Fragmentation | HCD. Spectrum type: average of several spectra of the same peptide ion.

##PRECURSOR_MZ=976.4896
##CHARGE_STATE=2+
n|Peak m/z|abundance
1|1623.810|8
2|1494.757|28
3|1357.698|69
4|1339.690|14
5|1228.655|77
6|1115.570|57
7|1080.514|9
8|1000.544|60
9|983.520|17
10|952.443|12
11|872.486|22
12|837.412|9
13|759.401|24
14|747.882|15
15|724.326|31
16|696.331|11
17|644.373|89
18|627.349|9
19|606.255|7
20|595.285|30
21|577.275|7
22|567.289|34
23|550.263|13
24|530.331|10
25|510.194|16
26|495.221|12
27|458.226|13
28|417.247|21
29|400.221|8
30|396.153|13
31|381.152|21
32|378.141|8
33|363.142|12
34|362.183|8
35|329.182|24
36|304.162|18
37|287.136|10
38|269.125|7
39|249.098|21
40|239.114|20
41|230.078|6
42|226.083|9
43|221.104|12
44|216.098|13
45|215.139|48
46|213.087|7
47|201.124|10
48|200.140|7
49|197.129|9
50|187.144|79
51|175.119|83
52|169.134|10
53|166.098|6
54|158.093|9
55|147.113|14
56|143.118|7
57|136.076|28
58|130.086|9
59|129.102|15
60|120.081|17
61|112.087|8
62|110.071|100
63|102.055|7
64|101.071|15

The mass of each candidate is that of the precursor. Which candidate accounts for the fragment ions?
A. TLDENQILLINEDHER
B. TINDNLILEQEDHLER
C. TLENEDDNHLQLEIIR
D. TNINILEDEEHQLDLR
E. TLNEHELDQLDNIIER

E fits best. The b and y ions that match come to 3 for A, 6 for B, 6 for C, 5 for D and 21 for E.

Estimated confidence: 99%
Interpreted peaks: imm(Q) = 101.071 | imm(E) = 102.055 | imm(H) = 110.071 | imm(R-NH3) = 112.087 | y1-NH3 = 158.093 | y1 = 175.119 | a2 = 187.144 | b2-H2O = 197.129 | b2 = 215.139 | int DN = 230.078 | y2-NH3 = 287.136 | y2 = 304.162 | b3 = 329.182 | int NEH-H2O = 363.142 | int EHE-H2O = 378.141 | int NEH = 381.152 | int EHE = 396.153 | y3-NH3 = 400.221 | y3 = 417.247 | b4 = 458.226 | int HELD = 495.221 | int NEHE = 510.194 | y4 = 530.331 | a5 = 567.289 | b5-H2O = 577.275 | b5 = 595.285 | y5-NH3 = 627.349 | y5 = 644.373 | a6 = 696.331 | b6 = 724.326 | y12²⁺ = 747.882 | y6 = 759.401 | b7 = 837.412 | y7 = 872.486 | b8 = 952.443 | y8-NH3 = 983.520 | y8 = 1000.544 | y9 = 1115.570 | y10 = 1228.655 | y11-H2O = 1339.690 | y11 = 1357.698 | y12 = 1494.757 | y13 = 1623.810